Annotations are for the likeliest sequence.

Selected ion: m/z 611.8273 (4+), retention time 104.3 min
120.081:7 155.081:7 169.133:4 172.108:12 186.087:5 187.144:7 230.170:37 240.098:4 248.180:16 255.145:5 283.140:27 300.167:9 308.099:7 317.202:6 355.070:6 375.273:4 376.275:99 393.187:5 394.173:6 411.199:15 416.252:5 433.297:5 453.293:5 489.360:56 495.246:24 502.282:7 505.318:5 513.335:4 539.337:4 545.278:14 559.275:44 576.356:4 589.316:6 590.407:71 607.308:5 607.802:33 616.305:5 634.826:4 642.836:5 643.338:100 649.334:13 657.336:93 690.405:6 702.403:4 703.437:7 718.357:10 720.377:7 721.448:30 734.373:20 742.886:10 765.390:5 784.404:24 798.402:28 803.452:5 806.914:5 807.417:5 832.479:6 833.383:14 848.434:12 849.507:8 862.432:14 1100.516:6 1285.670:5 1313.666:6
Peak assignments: y1 +K(tmt) = 376.275, y2 +L = 489.360, y3 +T = 590.407, y4 +M = 721.448, y5 +Q = 849.507, b1 +(tmt)-S = 317.202, b3 +GQ = 502.282, b4 +S = 589.316, b5 +E = 718.357, b6 +D = 833.383, b7²⁺ +R = 495.246, b8²⁺ +Q = 559.275, b9²⁺ +P = 607.802, b10 +V = 1313.666, b10²⁺ = 657.336, b12²⁺ +PG = 734.373, b13²⁺ +Q = 798.402, b14²⁺ +Q = 862.432, y4-H2O = 703.437, y5-NH3 = 832.479, y5-H2O²⁺ = 416.252, b8-NH3 = 1100.516, a10 = 1285.670, internal PG = 155.081, internal GQ = 186.087, internal PGQ = 283.140, internal PGQQ = 411.199, cleaved tag = 230.170
Candidate peptides: {"(tmt)-SGQSEDRQPVPGQQMTLK(tmt)": 0.99}
Mods: a TMT 6/10/11-plex tag on the N-terminus and a TMT 6/10/11-plex tag on K18; Calculated mass: 2443.2895 Da; Explained intensity: 67%; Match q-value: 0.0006; Observed mass: 2443.280 Da

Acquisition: Organism(s): Homo sapiens. The sample: material: lung tissue; clinical group: never-smoker lung adenocarcinoma without EGFR or ALK alteration; extract: tryptic peptides, high-pH reversed-phase fraction, global proteome; fraction: 10. Digest: trypsin. MS instrument: Q Exactive | fragmentation: HCD.